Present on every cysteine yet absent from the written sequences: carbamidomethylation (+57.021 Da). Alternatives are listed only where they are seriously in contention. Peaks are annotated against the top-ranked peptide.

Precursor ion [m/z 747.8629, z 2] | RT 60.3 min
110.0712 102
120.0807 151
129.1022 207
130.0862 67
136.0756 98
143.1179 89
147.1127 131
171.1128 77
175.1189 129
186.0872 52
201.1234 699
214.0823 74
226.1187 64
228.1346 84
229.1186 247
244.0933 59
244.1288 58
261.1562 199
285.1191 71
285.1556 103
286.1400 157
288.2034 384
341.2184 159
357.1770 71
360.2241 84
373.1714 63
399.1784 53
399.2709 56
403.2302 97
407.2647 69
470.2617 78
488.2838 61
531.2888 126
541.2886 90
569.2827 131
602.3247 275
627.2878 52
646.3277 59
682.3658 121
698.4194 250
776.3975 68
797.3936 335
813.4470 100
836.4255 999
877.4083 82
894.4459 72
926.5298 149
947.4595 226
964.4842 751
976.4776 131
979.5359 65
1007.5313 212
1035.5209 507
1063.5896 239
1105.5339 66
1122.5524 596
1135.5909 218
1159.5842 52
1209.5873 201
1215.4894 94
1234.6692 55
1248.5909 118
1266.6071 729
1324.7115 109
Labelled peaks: 120.0807 is imm. F; 143.1179 is int(IG-CO); 171.1128 is int(IG); 175.1189 is y1; 201.1234 is a2; 229.1186 is b2; 244.0933 is int(QD); 286.1400 is b3; 288.2034 is y2; 357.1770 is int(QDL); 373.1714 is b4; 403.2302 is y3; 531.2888 is y4; 602.3247 is y5; 836.4255 is y7; 947.4595 is y8-NH3; 964.4842 is y8; 1035.5209 is y9; 1105.5339 is y10-NH3; 1122.5524 is y10; 1209.5873 is y11; 1248.5909 is y12-H2O; 1266.6071 is y12
Suggested sequence: DIGSSAQSFAQDLR
Confidence: 99%
Chemical formula: C62H99N19O24
Calculated monoisotopic mass: 1493.7110 Da
Precursor mass error: +0.1 ppm
Share of listed intensity explained: 60%
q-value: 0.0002

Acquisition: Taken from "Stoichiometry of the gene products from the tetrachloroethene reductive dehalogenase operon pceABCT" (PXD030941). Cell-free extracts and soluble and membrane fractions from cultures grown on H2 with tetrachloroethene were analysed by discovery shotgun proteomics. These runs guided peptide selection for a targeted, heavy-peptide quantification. The peptides come from proteins digested with trypsin. The mass spectrometer was Orbitrap Exploris 480.